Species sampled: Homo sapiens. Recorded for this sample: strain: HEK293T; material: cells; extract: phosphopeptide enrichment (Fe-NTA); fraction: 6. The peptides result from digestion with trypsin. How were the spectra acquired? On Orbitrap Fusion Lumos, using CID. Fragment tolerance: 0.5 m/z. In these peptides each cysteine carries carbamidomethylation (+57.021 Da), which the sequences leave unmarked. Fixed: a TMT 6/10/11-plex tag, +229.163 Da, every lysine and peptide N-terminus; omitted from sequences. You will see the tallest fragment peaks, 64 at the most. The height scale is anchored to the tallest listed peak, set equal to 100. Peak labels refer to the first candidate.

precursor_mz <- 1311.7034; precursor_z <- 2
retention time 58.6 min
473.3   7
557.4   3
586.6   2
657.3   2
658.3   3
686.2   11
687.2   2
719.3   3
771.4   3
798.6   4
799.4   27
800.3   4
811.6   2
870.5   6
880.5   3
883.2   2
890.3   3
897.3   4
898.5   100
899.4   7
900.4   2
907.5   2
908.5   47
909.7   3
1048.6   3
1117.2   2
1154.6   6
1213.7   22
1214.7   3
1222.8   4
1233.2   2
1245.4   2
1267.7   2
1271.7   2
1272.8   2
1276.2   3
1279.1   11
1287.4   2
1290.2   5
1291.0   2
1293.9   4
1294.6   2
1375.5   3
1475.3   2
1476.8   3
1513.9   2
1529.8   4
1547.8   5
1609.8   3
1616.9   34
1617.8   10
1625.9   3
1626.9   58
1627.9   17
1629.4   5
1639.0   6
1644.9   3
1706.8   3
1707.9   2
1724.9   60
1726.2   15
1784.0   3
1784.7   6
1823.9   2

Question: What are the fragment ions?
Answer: {"473.3": "y2", "811.6": "y5", "908.5": "y6", "1724.9": "y13", "1823.9": "y14", "557.4": "b3", "686.2": "b4", "799.4": "b5", "898.5": "b6", "1476.8": "b11", "1547.8": "b12", "1048.6": "y8-H3PO4", "1609.8": "y12-H2O", "1626.9": "y13-H3PO4", "1706.8": "y13-H2O", "1726.2": "y14-H3PO4", "880.5": "b6-H2O", "1616.9": "b13-H3PO4", "658.3": "a4", "771.4": "a5", "870.5": "a6", "1784.0": "a14", "687.2": "b4 13C", "800.3": "b5 13C", "899.4": "b6 13C", "1617.8": "b13-H3PO4 13C"}

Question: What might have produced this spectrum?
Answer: AQQELVPPQQQAS[Phospho]PPQLPK
Confidence: confident, 99%

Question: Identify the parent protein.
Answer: Protein transport protein Sec16A (SEC16A, O15027), residues 1057 to 1075.